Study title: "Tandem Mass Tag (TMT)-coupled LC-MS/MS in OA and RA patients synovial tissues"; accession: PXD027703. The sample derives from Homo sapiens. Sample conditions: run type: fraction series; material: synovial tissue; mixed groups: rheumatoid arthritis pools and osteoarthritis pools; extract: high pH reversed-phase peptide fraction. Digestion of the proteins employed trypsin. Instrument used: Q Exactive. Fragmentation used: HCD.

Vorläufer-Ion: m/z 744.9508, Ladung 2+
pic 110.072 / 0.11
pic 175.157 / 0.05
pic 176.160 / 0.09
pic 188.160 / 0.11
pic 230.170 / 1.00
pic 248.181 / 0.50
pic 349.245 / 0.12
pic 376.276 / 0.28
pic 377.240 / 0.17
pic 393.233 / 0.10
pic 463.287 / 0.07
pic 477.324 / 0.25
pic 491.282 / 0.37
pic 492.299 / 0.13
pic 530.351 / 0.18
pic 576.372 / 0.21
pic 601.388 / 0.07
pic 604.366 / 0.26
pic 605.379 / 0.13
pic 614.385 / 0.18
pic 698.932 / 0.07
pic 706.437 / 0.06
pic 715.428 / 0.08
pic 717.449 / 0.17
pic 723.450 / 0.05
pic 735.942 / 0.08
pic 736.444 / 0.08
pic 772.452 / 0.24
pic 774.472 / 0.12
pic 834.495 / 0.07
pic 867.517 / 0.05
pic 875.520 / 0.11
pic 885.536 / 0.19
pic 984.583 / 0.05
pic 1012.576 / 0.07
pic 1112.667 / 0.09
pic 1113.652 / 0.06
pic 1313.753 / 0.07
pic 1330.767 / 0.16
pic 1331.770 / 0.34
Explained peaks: [(376.28, "y1"), (477.32, "y2"), (614.39, "y3"), (715.43, "y4"), (772.45, "y5"), (885.54, "y6"), (1112.67, "y8"), (377.24, "b1"), (491.28, "b2"), (604.37, "b3"), (717.45, "b4"), (774.47, "b5"), (875.52, "b6"), (1012.58, "b7"), (349.25, "a1"), (463.29, "a2"), (576.37, "a3"), (984.58, "a7"), (735.94, "precursor-H2O^2+"), (736.44, "precursor-NH3^2+"), (110.07, "imm H"), (230.17, "whole tag")]
Peptide: [TMT6plex]-FNILGTHTK[TMT6plex]
Match probability: 99%
Other possibilities: none
Modifications: a TMT 6/10/11-plex tag on the N-terminus and a TMT 6/10/11-plex tag on K9
Explained intensity: 65%
Source protein: Signal transducer and activator of transcription 1-alpha/beta (STAT1, P42224)
Protein's organism: Homo sapiens
Measured neutral mass: 1487.887 Da
Residues whose order the peaks leave open: none